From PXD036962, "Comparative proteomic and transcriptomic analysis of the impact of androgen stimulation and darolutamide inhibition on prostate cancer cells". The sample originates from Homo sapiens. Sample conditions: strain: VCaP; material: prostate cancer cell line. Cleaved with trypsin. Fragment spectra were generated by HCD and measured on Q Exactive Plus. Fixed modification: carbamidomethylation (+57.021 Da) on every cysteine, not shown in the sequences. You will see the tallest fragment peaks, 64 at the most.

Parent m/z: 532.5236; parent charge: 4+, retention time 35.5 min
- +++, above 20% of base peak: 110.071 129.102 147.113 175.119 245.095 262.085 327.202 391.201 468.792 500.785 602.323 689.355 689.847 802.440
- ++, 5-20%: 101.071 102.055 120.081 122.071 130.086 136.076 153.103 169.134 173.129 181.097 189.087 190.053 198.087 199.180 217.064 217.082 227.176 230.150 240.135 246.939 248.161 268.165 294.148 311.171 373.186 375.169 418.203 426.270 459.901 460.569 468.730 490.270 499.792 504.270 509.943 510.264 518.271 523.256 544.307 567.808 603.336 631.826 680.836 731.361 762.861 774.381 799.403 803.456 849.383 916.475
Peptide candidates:
- KLYEQHHVVQDM[+15.9949]LVPM[+15.9949]K: firm
PTMs: oxidation on M12 and oxidation on M16
Chemical formula: C94H151N25O27S2
Intensity explained: 49%
Bonds covered: 11 of 16
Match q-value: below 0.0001
Taxon: Homo sapiens
Measured neutral mass: 2126.065 Da
Order taken from the database: K1-H6
Assignments:
y1	147.113
y2	294.148
y3	391.201
y4	490.270
b6	799.403
b7(2+)	468.730
b8(2+)	518.271
b9(2+)	567.808
b10(2+)	631.826
b11(2+)	689.355
b11(3+)	459.901
b12(2+)	762.861
y1-H2O	129.102
y1-NH3	130.086
y2-CH4SO	230.150
y3-CH4SO	327.202
y4-CH4SO	426.270
b11-NH3(2+)	680.836
imm Q	101.071
imm E	102.055
imm H	110.071
imm Y	136.076